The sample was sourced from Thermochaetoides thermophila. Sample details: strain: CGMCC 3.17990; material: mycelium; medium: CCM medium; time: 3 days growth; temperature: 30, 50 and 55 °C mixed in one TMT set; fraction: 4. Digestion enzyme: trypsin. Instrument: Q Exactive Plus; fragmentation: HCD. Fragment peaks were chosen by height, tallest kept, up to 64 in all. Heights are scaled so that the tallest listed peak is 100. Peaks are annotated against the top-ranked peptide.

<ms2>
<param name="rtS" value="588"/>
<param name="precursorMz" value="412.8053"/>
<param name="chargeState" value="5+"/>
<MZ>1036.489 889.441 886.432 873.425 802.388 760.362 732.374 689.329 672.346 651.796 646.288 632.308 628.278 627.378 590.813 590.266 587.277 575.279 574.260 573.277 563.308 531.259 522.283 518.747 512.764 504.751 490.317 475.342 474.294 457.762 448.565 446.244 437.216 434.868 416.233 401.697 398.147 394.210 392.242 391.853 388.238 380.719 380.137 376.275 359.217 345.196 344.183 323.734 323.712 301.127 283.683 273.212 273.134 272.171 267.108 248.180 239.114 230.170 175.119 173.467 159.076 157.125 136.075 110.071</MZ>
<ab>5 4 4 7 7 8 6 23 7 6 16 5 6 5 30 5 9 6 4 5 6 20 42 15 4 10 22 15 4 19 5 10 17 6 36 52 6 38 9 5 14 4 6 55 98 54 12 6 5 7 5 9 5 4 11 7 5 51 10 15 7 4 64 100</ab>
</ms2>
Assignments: imm. H (110.07) | imm. Y (136.08) | y(1) (376.28) | b(5)++ (401.70) | whole tag (230.17) | y(2) (490.32) | b(6)++ (437.22) | b(7)++ (518.75) | b(4)++ (344.18) | b(8)++ (587.28) | b(6) (873.43) | b(5) (802.39) | internal HEM-H2O (380.14) | b(9)+++ (434.87) | b(9)++ (651.80) | internal HEM (398.15) | b(7) (1036.49) | y(3) (627.38) | b(8)+++ (391.85) | y(6)++ (512.76)
Assignment: [TMT6plex]-RDADDAYHEMHNK[TMT6plex]
Assignment confidence: 0.95
PTMs: a TMT 6/10/11-plex tag on the N-terminus and a TMT 6/10/11-plex tag on K13; Molecular formula: C81[13C]8H136N24[15N]2O28S; Calculated monoisotopic mass: 2058.9947 Da; Share of listed intensity explained: 42%; Bonds covered: 9 of 12; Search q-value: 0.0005; From protein: Pre-mRNA splicing factor (Srp1)-like protein (CTHT_0045250, G0S9B7); Protein positions: 57-69; Protein's organism: Chaetomium thermophilum; Observed mass: 2058.990 Da; Order taken from the database: R1-D4